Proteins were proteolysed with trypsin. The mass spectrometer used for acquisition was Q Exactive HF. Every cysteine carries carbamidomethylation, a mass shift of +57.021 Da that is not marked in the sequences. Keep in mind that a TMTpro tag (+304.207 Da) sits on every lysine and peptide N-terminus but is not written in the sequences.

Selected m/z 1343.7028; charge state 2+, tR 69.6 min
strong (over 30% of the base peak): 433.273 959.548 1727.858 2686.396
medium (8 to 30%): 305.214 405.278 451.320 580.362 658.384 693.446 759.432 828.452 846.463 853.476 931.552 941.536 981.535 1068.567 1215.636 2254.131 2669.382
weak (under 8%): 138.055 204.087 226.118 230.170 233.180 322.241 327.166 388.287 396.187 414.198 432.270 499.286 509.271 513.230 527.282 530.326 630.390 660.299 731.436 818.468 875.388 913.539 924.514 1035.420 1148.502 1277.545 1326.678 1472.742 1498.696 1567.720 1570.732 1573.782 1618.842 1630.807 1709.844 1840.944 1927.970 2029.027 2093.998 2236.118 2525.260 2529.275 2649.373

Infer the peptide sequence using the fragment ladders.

The uncharged mass of the precursor at m/z 1343.7028 (2+) is 2685.391 Da.

From the C-terminus, the y series, with water plus one proton (19.018) as its origin:
y1 451.320: +432.302 = K(+304.21)
y2 580.362: +129.042 = E
y3 693.446: +113.084 = L/I
y4 853.476: +160.030 = C(+57.02)
y5 924.514: +71.038 = A
y6 981.535: +57.021 = G
y7 1068.567: +87.032 = S
y8 1215.636: +147.069 = F
y10 1472.742: +257.106 = possibly A + W, or E + Q (order not shown)
y11 1573.782: +101.040 = T
y12 1630.807: +57.025 = G
y13 1727.858: +97.051 = P
y14 1840.944: +113.086 = L/I
y15 1927.970: +87.026 = S
y16 2029.027: +101.057 = T
y18 2254.131: +225.104 = possibly P + Q (order not shown)
How far from the last y ion to MH+? 432.27 = Q with the terminal +304.21

b-ion series, N-terminus onward, starting at 1.007 (a proton):
b1 433.273: +432.266 = Q with the terminal +304.21
b2 530.326: +97.053 = P
b3 658.384: +128.058 = Q
b4 759.432: +101.048 = T
b5 846.463: +87.031 = S
b6 959.548: +113.085 = L/I
b 1618.842: +659.294 = an unread stretch

From these steps alone: QPQTSLPGT<257.106>FSGACLEK. Any L could be I.

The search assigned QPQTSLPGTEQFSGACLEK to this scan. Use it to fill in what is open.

257.106 = EQ (calculated 257.101)
The whole peptide comes to 2685.393 Da, against 2685.391 measured.

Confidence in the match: 0.99
Identified fragments:
451.320 → y1
580.362 → y2
693.446 → y3
853.476 → y4
924.514 → y5
981.535 → y6
1068.567 → y7
1215.636 → y8
1472.742 → y10
1573.782 → y11
1630.807 → y12
1727.858 → y13
1840.944 → y14
1927.970 → y15
2029.027 → y16
2254.131 → y18
433.273 → b1
530.326 → b2
658.384 → b3
759.432 → b4
846.463 → b5
959.548 → b6
1618.842 → b12
1709.844 → y13-H2O
828.452 → b5-H2O
941.536 → b6-H2O
1326.678 → b10-NH3
405.278 → a1
630.390 → a3
731.436 → a4
818.468 → a5
931.552 → a6
2686.396 → parent
226.118 → int. PQ
327.166 → int. PQT
414.198 → int. PQTS
513.230 → int. PGTEQ
527.282 → int. PQTSL
660.299 → int. PGTEQF
305.214 → intact tag